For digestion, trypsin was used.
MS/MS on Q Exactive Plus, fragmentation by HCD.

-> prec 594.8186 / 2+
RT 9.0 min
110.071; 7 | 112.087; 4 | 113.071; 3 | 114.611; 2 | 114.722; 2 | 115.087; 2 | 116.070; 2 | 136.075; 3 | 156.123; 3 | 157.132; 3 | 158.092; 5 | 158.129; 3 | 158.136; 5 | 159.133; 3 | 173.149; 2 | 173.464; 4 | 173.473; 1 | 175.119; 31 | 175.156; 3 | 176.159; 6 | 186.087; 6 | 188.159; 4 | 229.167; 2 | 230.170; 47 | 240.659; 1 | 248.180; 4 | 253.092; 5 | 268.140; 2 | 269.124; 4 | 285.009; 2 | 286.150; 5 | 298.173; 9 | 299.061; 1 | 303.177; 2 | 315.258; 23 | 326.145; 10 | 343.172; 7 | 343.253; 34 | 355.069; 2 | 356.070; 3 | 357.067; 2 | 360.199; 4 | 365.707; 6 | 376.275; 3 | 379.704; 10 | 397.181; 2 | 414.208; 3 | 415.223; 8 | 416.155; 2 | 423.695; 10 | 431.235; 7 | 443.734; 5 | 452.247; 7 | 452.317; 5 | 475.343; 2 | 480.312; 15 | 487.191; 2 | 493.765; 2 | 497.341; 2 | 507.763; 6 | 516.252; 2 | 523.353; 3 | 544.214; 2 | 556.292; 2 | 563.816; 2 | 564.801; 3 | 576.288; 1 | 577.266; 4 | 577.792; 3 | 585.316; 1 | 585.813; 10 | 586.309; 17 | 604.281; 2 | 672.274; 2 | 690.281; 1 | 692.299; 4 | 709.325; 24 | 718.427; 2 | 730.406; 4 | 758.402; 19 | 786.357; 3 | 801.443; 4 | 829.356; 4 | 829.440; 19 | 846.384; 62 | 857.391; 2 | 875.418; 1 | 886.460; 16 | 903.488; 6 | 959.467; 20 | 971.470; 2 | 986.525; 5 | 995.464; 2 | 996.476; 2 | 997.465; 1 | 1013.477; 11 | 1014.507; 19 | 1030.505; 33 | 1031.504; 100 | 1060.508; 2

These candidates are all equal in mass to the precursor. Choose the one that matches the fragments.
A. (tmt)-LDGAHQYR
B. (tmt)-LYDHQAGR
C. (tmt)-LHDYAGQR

C. Per candidate, the matched b and y ions number 6 for A, 12 for B and 16 for C.

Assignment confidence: confident, 99%
Explained peaks: 846.384 is y7, 230.170 is intact tag, 343.253 is b1, 175.119 is y1, 709.325 is y6, 315.258 is a1, 829.440 is b5, 758.402 is b4, 586.309 is prec-17(2+), 886.460 is b6, 480.312 is b2, 585.813 is prec-18(2+), 423.695 is y7(2+), 379.704 is b4(2+), 415.223 is b5(2+), 343.172 is y3-17, 431.235 is y4, 110.071 is immonium H, 186.087 is internal-GQ, 507.763 is b7(2+), 158.092 is y1-17, 443.734 is b6(2+), 452.317 is a2, 253.092 is internal-HD, 286.150 is y2-17, 577.266 is y5-17, 112.087 is immonium R-17, 730.406 is a4, 692.299 is y6-17, 801.443 is a5, 360.199 is y3, 829.356 is y7-17, 414.208 is y4-17, 136.075 is immonium Y, 303.177 is y2, 487.191 is internal-HDYA, 416.155 is internal-HDY